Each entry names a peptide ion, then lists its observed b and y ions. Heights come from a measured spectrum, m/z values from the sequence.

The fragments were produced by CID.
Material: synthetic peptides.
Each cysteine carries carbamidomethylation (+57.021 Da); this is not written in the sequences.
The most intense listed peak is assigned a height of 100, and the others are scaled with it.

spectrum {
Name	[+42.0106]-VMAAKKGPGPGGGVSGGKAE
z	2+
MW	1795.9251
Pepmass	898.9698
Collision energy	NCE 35
M/Z  norm. int.  assignment
273.127  13  b2
344.164  36  b3
347.193  2  y3
404.214  2  y4
415.201  18  b4
461.235  6  y5
486.741  1  y12^2
518.784  1  b11^2
543.296  2  b5
548.267  11  y6
627.826  4  y15^2
647.336  3  y7
671.391  25  b6
691.873  10  y16^2
697.366  5  b16^2
704.357  6  y8
725.877  1  b17^2
727.392  10  y17^2
728.412  24  b7
761.379  10  y9
762.910  17  y18^2
789.925  80  b18^2
818.400  4  y10
825.465  45  b8
828.430  31  y19^2
882.487  8  b9
915.453  17  y11
972.474  11  y12
979.539  6  b10
1036.561  10  b11
1069.527  48  y13
1093.582  4  b12
1126.549  100  y14
1150.604  3  b13
1249.672  20  b14
1254.644  47  y15
1336.704  9  b15
1382.739  11  y16
1393.726  3  b16
1450.747  4  b17
1453.776  7  y17
1524.813  2  y18
}

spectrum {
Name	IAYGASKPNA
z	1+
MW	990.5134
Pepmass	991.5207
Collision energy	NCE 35
M/Z  norm. int.  assignment
301.151  4  y3
348.192  1  b3
405.213  5  b4
429.246  16  y4
476.250  29  b5
516.278  12  y5
563.282  36  b6
587.315  4  y6
644.336  13  y7
691.377  100  b7
788.430  8  b8
807.400  28  y8
878.437  3  y9
902.473  36  b9
}

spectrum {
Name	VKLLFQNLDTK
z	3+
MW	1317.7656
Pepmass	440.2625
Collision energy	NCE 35
M/Z  norm. int.  assignment
147.113  3  y1
227.673  7  b4^2
228.171  32  b2
238.639  3  y4^2
248.160  88  y2
295.661  5  y5^2
301.207  11  b5^2
341.255  6  b3
359.690  25  y6^2
363.187  40  y3
365.237  50  b6^2
422.258  17  b7^2
433.224  97  y7^2
454.339  41  b4
476.271  29  y4
478.800  9  b8^2
489.766  9  y8^2
536.313  89  b9^2
546.308  90  y9^2
586.837  4  b10^2
590.314  100  y5
601.407  38  b5
610.356  45  y10^2
718.373  16  y6
729.466  10  b6
843.509  6  b7
865.441  8  y7
}

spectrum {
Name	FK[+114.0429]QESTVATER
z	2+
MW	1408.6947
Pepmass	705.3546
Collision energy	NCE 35
M/Z  norm. int.  assignment
304.162  5  y2
382.201  1  y7^2
390.214  27  b2
405.209  15  y3
476.246  36  y4
503.254  4  b8^2
510.751  2  y9^2
518.272  20  b3
575.315  16  y5
631.820  21  y10^2
647.315  9  b4
676.362  20  y6
734.347  4  b5
763.394  39  y7
835.394  7  b6
892.437  43  y8
934.463  14  b7
1005.500  9  b8
1020.496  100  y9
1106.548  4  b9
1235.590  4  b10
}

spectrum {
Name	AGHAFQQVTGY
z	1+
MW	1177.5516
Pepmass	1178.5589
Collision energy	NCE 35
M/Z  norm. int.  assignment
484.230  8  b5
567.277  2  y5
612.289  20  b6
695.336  5  y6
740.347  37  b7
839.416  100  b8
842.404  7  y7
913.441  4  y8
940.464  56  b9
997.485  40  b10
1050.500  37  y9
}

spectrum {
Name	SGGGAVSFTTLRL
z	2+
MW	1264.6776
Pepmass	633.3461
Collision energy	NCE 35
M/Z  norm. int.  assignment
259.104  2  b4
288.203  10  y2
330.141  14  b5
401.287  15  y3
429.209  28  b6
502.335  18  y4
504.298  1  y9^2
516.241  6  b7
532.809  2  y10^2
561.319  3  y11^2
567.799  98  b12^2
589.830  5  y12^2
603.382  23  y5
663.310  5  b8
750.451  25  y6
764.357  6  b9
837.483  100  y7
865.405  2  b10
936.551  38  y8
978.489  6  b11
1007.588  4  y9
1064.610  1  y10
}

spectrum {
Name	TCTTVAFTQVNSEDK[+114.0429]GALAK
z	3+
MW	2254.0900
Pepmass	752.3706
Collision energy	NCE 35
M/Z  norm. int.  assignment
262.086  6  b2
331.234  1  y3
363.133  2  b3
459.293  2  y5
464.181  1  b4
516.770  2  y9^2
563.249  2  b5
573.791  3  y10^2
623.325  3  y11^2
634.286  1  b6
687.355  3  y12^2
701.430  4  y6
737.878  9  y13^2
811.413  16  y14^2
816.457  2  y7
846.931  61  y15^2
896.465  22  y16^2
945.500  2  y8
946.989  30  y17^2
997.513  100  y18^2
1010.461  1  b9
1032.532  2  y9
1146.575  5  y10
1245.643  1  y11
}

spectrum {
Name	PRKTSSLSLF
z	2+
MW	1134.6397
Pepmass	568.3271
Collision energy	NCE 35
M/Z  norm. int.  assignment
166.086  1  y1
254.161  3  b2
279.170  4  y2
366.202  1  y3
382.256  2  b3
385.730  9  b7^2
429.246  15  b8^2
441.750  1  y8^2
483.304  2  b4
485.788  100  b9^2
657.368  2  b6
770.452  17  b7
857.484  6  b8
882.493  1  y8
970.568  4  b9
}

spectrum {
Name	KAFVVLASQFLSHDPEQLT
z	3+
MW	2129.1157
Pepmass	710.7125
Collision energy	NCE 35
M/Z  norm. int.  assignment
233.150  3  y2
545.345  2  b5
546.316  3  b10^2
587.304  2  y5
602.858  2  b11^2
658.429  2  b6
714.904  2  b13^2
729.466  2  b7
772.417  15  b14^2
820.943  3  b15^2
885.465  29  b16^2
944.556  2  b9
949.494  100  b17^2
1006.036  25  b18^2
}

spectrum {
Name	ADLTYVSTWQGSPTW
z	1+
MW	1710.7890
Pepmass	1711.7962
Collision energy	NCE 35
M/Z  norm. int.  assignment
663.335  24  b6
675.310  28  y6
750.367  4  b7
851.415  20  b8
861.389  80  y7
962.437  32  y8
1037.494  48  b9
1049.469  56  y9
1148.537  76  y10
1165.552  40  b10
1222.574  28  b11
1309.606  100  b12
1311.600  68  y11
1507.706  20  b14
}

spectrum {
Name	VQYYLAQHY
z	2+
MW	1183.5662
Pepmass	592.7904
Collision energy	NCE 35
M/Z  norm. int.  assignment
228.134  33  b2
319.140  6  y2
391.198  14  b3
447.199  5  y3
479.227  2  y7^2
502.253  14  b8^2
518.236  23  y4
543.256  8  y8^2
554.261  7  b4
631.320  16  y5
667.345  11  b5
738.382  5  b6
794.383  31  y6
866.441  4  b7
957.446  100  y7
1003.500  1  b8
}

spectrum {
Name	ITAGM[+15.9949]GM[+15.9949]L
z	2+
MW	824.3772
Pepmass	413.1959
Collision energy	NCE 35
M/Z  norm. int.  assignment
132.102  17  y1
215.139  17  b2
279.137  4  y2
286.176  3  b3
336.159  46  y3
343.198  4  b4
483.194  6  y4
490.233  41  b5
540.216  13  y5
547.254  9  b6
611.253  31  y6
694.290  100  b7
712.300  7  y7
}